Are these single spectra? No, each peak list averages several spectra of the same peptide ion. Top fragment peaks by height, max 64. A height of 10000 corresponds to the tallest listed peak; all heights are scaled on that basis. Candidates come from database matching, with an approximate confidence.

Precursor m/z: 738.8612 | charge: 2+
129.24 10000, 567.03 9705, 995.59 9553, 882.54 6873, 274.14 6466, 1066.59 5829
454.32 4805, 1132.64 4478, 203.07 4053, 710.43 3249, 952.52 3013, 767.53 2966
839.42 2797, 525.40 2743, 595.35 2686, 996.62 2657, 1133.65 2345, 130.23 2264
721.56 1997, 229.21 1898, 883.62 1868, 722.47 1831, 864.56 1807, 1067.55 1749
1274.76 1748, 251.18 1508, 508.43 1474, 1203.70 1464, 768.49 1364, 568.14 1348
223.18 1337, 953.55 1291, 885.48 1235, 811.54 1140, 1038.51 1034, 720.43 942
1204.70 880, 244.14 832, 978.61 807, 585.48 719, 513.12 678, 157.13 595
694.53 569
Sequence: AMAAHLDELNYTK, very strong, 99%
Formula: C64H101N17O21S
Calculated monoisotopic mass: 1475.7079 Da
Bonds covered: 9 of 12
Annotated peaks: 129.24 is y1-H2O | 203.07 is b2 | 274.14 is b3 | 454.32 is a5 | 525.40 is y4 | 567.03 is y9(2+) | 595.35 is b6 | 694.53 is y12-H2O(2+) | 710.43 is b7 | 767.53 is y6 | 768.49 is y6 isotope | 839.42 is b8 | 864.56 is y7-H2O | 882.54 is y7 | 883.62 is y7 isotope | 952.52 is b9 | 953.55 is b9 isotope | 978.61 is y8-NH3 | 995.59 is y8 | 996.62 is y8 isotope | 1066.59 is b10 | 1067.55 is b10 isotope | 1132.64 is y9 | 1133.65 is y9 isotope | 1203.70 is y10 | 1204.70 is y10 isotope | 1274.76 is y11

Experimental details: The sample comes from Zea mays. Precursors were fragmented using HCD. MS2 resolution: low (0.5 m/z tolerance).